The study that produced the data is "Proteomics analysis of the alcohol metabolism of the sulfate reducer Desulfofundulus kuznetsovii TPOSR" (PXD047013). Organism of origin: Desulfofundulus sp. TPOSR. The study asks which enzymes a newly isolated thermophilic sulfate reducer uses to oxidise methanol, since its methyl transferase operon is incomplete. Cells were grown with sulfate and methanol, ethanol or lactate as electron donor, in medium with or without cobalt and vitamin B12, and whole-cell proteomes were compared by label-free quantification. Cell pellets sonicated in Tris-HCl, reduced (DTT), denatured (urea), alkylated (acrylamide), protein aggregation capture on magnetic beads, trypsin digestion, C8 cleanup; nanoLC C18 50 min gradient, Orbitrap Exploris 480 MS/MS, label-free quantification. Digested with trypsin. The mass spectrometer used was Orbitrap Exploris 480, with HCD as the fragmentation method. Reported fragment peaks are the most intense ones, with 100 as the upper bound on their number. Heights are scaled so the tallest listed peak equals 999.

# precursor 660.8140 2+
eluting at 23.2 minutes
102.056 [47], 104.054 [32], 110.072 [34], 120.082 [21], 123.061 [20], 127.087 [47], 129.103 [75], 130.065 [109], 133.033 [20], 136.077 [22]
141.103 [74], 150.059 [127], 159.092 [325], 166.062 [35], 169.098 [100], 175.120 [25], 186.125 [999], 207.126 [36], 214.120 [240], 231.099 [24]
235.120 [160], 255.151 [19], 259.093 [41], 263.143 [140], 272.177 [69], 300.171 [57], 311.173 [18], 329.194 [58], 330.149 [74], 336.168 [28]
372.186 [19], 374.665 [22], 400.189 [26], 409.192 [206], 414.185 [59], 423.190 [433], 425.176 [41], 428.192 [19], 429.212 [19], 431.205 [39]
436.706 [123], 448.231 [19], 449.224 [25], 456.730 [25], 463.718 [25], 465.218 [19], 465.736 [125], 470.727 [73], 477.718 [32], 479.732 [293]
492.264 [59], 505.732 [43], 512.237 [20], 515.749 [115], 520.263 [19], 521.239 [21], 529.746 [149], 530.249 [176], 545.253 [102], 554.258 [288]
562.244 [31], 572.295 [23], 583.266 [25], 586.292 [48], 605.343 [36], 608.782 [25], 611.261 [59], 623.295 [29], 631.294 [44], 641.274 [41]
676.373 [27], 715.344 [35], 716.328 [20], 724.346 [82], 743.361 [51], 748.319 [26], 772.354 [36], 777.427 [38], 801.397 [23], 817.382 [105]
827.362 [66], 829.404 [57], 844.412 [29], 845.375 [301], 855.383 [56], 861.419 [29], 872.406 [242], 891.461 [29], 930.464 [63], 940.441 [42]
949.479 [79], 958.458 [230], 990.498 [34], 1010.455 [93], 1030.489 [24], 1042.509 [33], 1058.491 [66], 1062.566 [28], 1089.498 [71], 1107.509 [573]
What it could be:
1) NVPHTGHEWLM, very high, 99%
Theoretical neutral mass: 1319.6081 Da | Explained intensity: 53% | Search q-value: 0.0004 | Precursor neutral mass: 1319.613 Da
Peak annotations:
  150.059 y1
  263.143 y2
  449.224 y3
  772.354 y6
  1010.455 y8
  505.732 y8 2+
  1107.509 y9
  554.258 y9 2+
  214.120 b2
  311.173 b3
  448.231 b4
  743.361 b7
  372.186 b7 2+
  872.406 b8
  436.706 b8 2+
  1058.491 b9
  529.746 b9 2+
  586.292 b10 2+
  1089.498 y9-H2O
  545.253 y9-H2O 2+
  431.205 b4-NH3
  855.383 b8-NH3
  428.192 b8-NH3 2+
  186.125 a2
  844.412 a8
  1030.489 a9
  207.126 int(PH-CO)
  235.120 int(PH)
  272.177 int(WL-CO)
  300.171 int(WL)
  336.168 int(PHT)
  429.212 int(EWL)
  530.249 int(PHTGH)
  102.056 E immonium
  104.054 M immonium
  110.072 H immonium
  159.092 W immonium